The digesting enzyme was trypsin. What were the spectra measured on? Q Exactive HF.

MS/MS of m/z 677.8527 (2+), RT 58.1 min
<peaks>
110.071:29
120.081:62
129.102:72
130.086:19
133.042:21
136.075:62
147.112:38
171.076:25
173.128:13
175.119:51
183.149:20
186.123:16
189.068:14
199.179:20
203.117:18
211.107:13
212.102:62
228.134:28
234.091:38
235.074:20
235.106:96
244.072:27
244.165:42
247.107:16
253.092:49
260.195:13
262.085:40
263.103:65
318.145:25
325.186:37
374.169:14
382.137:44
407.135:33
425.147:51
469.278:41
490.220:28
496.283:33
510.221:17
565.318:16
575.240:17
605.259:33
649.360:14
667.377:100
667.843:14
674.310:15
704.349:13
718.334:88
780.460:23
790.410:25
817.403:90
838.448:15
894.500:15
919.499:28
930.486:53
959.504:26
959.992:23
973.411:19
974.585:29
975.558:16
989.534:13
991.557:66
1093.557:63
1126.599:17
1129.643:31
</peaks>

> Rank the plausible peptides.
DFTPNLPTPQPK [secure]

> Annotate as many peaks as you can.
y1 at 147.112 | y2 at 244.165 | y4 at 469.278 | y6 at 667.377 | y7 at 780.460 | y8 at 894.500 | y9 at 991.557 | y9²⁺ at 496.283 | b2 at 263.103 | b5 at 575.240 | y1-H2O at 129.102 | y1-NH3 at 130.086 | y6-H2O at 649.360 | y6-H2O²⁺ at 325.186 | a2 at 235.106 | imm F at 120.081
Likely also present: C(+57.02)TYLVLDEADR (2+), giving y1 at 175.119 | b2 at 262.085 | b3 at 425.147 | y6 at 718.334 | y7 at 817.403 | y8 at 930.486 | y9 at 1093.557